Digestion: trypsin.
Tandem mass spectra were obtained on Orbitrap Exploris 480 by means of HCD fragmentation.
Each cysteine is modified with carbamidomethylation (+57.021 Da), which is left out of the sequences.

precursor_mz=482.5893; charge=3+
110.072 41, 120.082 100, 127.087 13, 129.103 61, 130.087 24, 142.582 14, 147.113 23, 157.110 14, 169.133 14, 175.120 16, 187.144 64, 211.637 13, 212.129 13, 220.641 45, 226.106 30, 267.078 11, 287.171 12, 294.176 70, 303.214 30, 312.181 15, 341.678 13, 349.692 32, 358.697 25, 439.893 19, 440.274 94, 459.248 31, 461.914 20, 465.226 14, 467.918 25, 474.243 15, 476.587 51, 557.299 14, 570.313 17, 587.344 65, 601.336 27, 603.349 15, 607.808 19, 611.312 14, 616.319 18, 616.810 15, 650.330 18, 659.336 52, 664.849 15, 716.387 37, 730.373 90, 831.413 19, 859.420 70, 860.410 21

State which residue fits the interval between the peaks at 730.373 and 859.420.
The spacing of 129.047 matches glutamate (E), whose residue mass is 129.043.

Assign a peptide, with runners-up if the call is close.
TLRETEEFHRK, probability 99%

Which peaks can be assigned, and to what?
110.072 -> immonium H, 120.082 -> immonium F, 129.103 -> y1-H2O, 130.087 -> y1-NH3, 147.113 -> y1, 187.144 -> a2, 212.129 -> y3-NH3(2+), 220.641 -> y3(2+), 294.176 -> y4(2+), 303.214 -> y2, 349.692 -> y5-H2O(2+), 358.697 -> y5(2+), 440.274 -> y3, 465.226 -> y7-NH3(2+), 476.587 -> prec-H2O(3+), 570.313 -> y4-NH3, 587.344 -> y4, 601.336 -> b5, 607.808 -> y9-NH3(2+), 616.319 -> y9(2+), 650.330 -> b10(2+), 716.387 -> y5, 730.373 -> b6, 859.420 -> b7